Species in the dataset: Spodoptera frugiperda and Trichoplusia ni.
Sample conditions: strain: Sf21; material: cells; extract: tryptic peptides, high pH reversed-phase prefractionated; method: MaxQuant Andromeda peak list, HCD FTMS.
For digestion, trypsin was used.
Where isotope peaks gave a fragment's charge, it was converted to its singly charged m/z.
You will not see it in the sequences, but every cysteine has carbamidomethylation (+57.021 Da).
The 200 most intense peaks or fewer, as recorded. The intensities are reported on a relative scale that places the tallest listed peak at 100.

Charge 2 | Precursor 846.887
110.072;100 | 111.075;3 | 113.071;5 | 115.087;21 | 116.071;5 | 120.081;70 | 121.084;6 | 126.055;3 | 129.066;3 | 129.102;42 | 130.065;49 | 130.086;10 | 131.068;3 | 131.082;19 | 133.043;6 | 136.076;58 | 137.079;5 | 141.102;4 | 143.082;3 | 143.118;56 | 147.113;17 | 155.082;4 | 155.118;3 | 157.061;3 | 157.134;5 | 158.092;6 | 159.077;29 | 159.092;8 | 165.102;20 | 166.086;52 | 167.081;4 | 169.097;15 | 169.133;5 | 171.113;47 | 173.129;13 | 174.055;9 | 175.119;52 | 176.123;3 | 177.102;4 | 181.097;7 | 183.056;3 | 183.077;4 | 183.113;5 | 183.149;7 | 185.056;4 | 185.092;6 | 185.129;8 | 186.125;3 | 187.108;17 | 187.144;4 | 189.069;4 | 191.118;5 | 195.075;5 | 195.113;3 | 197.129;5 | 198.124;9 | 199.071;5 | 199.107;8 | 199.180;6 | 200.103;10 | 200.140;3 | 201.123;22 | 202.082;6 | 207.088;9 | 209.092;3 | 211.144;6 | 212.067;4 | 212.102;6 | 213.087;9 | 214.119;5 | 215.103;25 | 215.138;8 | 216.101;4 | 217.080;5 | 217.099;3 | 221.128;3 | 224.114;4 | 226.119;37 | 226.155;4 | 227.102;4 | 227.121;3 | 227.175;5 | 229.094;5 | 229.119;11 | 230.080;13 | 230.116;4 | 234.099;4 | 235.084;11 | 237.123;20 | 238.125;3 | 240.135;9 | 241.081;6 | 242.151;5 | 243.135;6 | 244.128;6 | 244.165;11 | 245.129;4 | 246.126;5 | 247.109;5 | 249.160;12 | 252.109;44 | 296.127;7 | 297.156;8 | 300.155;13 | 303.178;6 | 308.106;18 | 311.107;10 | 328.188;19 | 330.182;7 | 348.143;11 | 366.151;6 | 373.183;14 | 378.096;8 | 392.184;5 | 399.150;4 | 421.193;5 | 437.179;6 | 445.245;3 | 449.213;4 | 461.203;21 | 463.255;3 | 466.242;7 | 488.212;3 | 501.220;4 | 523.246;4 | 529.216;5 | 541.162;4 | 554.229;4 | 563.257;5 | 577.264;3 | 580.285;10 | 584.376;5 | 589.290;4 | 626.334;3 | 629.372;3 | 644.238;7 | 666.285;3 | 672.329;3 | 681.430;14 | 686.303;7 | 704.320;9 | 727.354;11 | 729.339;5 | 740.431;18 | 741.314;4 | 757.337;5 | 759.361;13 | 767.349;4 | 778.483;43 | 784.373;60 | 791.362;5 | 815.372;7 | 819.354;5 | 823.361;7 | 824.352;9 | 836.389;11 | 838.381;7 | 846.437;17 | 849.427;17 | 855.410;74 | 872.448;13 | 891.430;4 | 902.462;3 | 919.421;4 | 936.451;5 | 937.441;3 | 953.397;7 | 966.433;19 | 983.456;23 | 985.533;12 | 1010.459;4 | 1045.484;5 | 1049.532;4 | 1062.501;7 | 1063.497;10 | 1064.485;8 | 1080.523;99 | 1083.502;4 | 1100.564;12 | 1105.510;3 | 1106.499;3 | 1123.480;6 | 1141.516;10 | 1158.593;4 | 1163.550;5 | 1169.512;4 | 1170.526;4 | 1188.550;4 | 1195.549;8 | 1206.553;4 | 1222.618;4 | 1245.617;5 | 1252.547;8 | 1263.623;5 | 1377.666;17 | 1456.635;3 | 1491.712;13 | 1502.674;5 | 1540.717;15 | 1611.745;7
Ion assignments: y1 (175.119), y3 (437.179), y7 (823.361), y8 (936.451), y9 (1049.532), b2 (252.109), b3 (366.151), b4 (529.216), b5 (644.238), b6 (757.337), y1-NH3 (158.092), y3-CH4SO (373.183), y4-CH4SO (488.212), y6-CH4SO (672.329), y7-CH4SO (759.361), y8-CH4SO (872.448), y8-NH3 (919.421), y9-CH4SO (985.533), y11-CH4SO (1263.623), y12-CH4SO (1377.666), y13-CH4SO (1491.712), b2-H2O (234.099), b2-NH3 (235.084), b3-H2O (348.143), b9-H2O (1010.459), a2 (224.114), a4 (501.220), prec-NH3^2+ (838.381), immonium H (110.072), immonium Y (136.076), immonium H 13C (111.075), immonium Y 13C (137.079), y1 13C (176.123)
Rank 1: HNNYDILSALDM[Oxidation]DR, probability 90%
Modified residues: oxidation on M12
Matched intensity: 20%
Backbone bonds with an ion: 8 of 13
Source protein: Nicotinamide riboside kinase 1 (LOC118279213, A0A2H1VGW1)